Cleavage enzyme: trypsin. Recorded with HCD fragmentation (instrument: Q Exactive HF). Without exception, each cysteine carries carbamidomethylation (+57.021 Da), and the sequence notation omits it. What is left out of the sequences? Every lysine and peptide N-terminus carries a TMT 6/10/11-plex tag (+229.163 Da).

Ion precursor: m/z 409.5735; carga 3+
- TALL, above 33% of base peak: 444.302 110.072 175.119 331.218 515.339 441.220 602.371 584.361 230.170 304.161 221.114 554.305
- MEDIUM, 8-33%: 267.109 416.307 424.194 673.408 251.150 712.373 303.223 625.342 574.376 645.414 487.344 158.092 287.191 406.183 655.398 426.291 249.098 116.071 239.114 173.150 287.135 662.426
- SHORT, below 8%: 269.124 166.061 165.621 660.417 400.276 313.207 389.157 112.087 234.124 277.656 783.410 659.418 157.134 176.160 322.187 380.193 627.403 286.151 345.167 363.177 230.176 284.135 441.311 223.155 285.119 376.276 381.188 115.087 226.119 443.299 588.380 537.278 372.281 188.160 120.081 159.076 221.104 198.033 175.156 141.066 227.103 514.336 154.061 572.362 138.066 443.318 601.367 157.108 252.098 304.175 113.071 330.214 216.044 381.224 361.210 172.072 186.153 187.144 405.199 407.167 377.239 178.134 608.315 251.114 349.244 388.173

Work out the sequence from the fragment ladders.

At charge 3+, a precursor m/z of 409.5735 gives a neutral mass of 1225.699 Da.

y-ion ladder, read starting at the C-terminus, from H2O plus a proton (19.018):
y1 175.119: +156.101 = R
y2 304.161: +129.042 = E
y3 441.220: +137.059 = H
y4 554.305: +113.085 = L/I
y5 625.342: +71.037 = A
y6 712.373: +87.031 = S
y7 783.410: +71.037 = A
Spacing between the final y ion and MH+: 443.30 = a gap, perhaps L/I + T, after taking off the terminal +229.16

b ions in order from the N-terminus, measured from a proton (1.007):
b1 331.218: +330.211 = T with the terminal +229.16
b2 444.302: +113.084 = L/I
b3 515.339: +71.037 = A
b4 602.371: +87.032 = S
b5 673.408: +71.037 = A

TLASALHER is the matched peptide, and its calculated mass is 1225.698 Da. The mass differences alone cannot distinguish L from I.

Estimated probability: 99%
Peaks accounted for: 110.07 [immonium H], 112.09 [immonium R-17], 141.07 [int. AS-18], 157.11 [y1-18], 158.09 [y1-17], 159.08 [int. AS], 175.12 [y1], 221.11 [y3^2], 223.16 [int. LH-28], 230.17 [cleaved tag], 239.11 [int. HE-28], 249.10 [int. HE-18], 251.15 [int. LH], 267.11 [int. HE], 277.66 [y4^2], 286.15 [y2-18], 287.14 [y2-17], 303.22 [a1], 304.16 [y2], 322.19 [int. ALH], 331.22 [b1], 380.19 [int. LHE], 416.31 [a2], 424.19 [y3-17], 426.29 [b2-18], 441.22 [y3], 444.30 [b2], 487.34 [a3], 515.34 [b3], 537.28 [y4-17], 554.31 [y4], 574.38 [a4], 584.36 [b4-18], 602.37 [b4], 608.32 [y5-17], 625.34 [y5], 645.41 [a5], 655.40 [b5-18], 673.41 [b5], 712.37 [y6], 783.41 [y7]